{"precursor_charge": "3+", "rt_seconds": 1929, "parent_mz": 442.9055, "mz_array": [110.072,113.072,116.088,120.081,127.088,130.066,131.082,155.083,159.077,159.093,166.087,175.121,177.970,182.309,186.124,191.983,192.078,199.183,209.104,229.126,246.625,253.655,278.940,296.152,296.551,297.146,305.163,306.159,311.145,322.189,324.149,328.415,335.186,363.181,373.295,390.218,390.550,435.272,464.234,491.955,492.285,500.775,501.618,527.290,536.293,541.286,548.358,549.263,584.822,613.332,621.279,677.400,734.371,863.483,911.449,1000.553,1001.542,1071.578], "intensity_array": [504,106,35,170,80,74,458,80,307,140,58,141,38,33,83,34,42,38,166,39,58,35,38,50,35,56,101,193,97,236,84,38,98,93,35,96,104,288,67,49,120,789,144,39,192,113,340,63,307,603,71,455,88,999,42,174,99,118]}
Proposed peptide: TGPAHWELIFR
Estimated confidence: high
Mods: none; Monoisotopic mass: 1325.6881 Da; Matched intensity: 82%; Cleavages seen: 10 of 10; Protein: Predicted amidohydrolase (SAMN02745219_02345, A0A1M6IJ36); Protein positions: 184-194; Measured neutral mass: 1325.695 Da; Residues whose order the peaks leave open: none
Peaks accounted for:
ion	m/z
imm(H)	110.072
imm(F)	120.081
int. GP-CO	127.088
a(2)	131.082
int. GP	155.083
b(2)	159.077
imm(W)	159.093
y(1)	175.121
int. AH	209.104
int. HW-CO	296.152
y(2)-NH3	305.163
int. PAH	306.159
y(2)	322.189
int. HW	324.149
int. GPAH	363.181
y(9) 3+	390.218
y(9) 3+ M+1	390.550
y(3)	435.272
b(5)	464.234
y(7) 2+	500.775
y(8)-H2O 2+	527.290
y(8) 2+	536.293
y(4)	548.358
y(9) 2+	584.822
y(10) 2+	613.332
int. PAHWE	621.279
y(5)	677.400
int. PAHWEL	734.371
y(6)	863.483
y(7)	1000.553
y(8)	1071.578

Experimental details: Sample: Desulfofundulus sp. TPOSR. The sample: strain: TPOSR (DSM 110707); genome: GCF_011393055.1; material: cells; time: mid-exponential phase. The peptides come from proteins digested with trypsin. These are HCD spectra acquired on Orbitrap Exploris 480.